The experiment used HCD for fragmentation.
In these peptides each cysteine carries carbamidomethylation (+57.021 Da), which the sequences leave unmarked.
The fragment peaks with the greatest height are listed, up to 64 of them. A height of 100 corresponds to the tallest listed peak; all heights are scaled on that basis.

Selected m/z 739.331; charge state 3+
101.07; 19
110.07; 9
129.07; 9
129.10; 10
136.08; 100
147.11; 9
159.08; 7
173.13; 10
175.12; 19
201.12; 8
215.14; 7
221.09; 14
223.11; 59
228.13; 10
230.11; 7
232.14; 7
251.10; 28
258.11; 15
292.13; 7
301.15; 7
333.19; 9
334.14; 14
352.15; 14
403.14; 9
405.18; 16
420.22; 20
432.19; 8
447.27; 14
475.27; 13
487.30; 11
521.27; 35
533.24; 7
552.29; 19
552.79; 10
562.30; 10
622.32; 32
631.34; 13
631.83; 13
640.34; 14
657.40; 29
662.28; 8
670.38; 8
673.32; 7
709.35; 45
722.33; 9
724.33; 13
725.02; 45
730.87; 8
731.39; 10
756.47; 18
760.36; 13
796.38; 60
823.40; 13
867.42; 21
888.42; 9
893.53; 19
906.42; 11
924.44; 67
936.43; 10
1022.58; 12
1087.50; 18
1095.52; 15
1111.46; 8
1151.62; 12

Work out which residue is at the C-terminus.
R (arginine).

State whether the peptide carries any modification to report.
No, there is none to report.

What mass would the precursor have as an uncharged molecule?
Result 2214.971 Da; calc: (m/z − 1.00728) × 3.

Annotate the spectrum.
[(175.12, "y1"), (232.14, "y2"), (333.19, "y3"), (420.22, "y4"), (521.27, "y5"), (622.32, "y6"), (709.35, "y7"), (796.38, "y8"), (867.42, "y9"), (924.44, "y10"), (1087.50, "y11"), (251.10, "b2"), (352.15, "b3"), (906.42, "y10-H2O"), (334.14, "b3-H2O"), (405.18, "b4-H2O"), (533.24, "b5-H2O"), (662.28, "b6-H2O"), (1111.46, "b11-H2O"), (223.11, "a2"), (129.07, "internal GA"), (159.08, "internal GT"), (221.09, "internal YG"), (230.11, "internal AGT"), (258.11, "internal QE"), (292.13, "internal YGA"), (301.15, "internal TAQ"), (101.07, "imm. Q"), (136.08, "imm. Y")]

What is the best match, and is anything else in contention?
1. SYTAQEYGAGTYGASSTTSTGR (0.99)

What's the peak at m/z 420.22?
m/z 420.22 = y4; the last 4 residues (STGR), charge 1+.

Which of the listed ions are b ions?
b2 and b3.

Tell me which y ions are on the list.
y1, y2, y3, y4, y5, y6, y7, y8, y9, y10 and y11.

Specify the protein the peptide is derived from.
Probable ATP-dependent RNA helicase DDX17 (DDX17, Q92841), residues 649 to 670.